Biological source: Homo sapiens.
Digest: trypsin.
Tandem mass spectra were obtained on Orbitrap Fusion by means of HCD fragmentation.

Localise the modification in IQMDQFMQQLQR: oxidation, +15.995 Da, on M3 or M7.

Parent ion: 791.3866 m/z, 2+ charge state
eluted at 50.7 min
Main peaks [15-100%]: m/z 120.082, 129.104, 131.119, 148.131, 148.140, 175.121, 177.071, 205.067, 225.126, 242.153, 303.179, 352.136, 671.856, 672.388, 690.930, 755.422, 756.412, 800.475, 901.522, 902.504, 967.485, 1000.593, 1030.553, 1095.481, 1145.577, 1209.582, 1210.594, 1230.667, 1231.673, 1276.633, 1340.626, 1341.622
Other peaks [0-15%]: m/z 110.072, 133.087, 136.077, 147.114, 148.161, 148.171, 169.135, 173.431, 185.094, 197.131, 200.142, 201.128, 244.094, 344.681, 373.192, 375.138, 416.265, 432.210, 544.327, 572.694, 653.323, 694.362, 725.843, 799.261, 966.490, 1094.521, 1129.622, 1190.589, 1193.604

Modification site M7, peptide IQMDQFM[Oxidation]QQLQR. It is M7, and not M3, that fits b3 at 373.192, y7 at 966.490 and y9 at 1209.582.

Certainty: very strong
Ion assignments:
* 242.153 = b2
* 1341.622 = y10 M+1
* 175.121 = y1
* 225.126 = b2-NH3
* 1340.626 = y10
* 672.388 = y5
* 120.082 = immonium F
* 303.179 = y2
* 1210.594 = y9 M+1
* 1145.577 = y9-CH4SO
* 1209.582 = y9
* 1030.553 = y8-CH4SO
* 755.422 = y6-CH4SO
* 416.265 = y3
* 375.138 = int QMD
* 966.490 = y7
* 544.327 = y4
* 725.843 = y11-H2O 2+
* 373.192 = b3
Likely also present: M[Oxidation]GFTEVTPVTGASLR (2+), giving b2 205.067, b3 352.136, y8 800.475, y9 901.522, y10 1000.593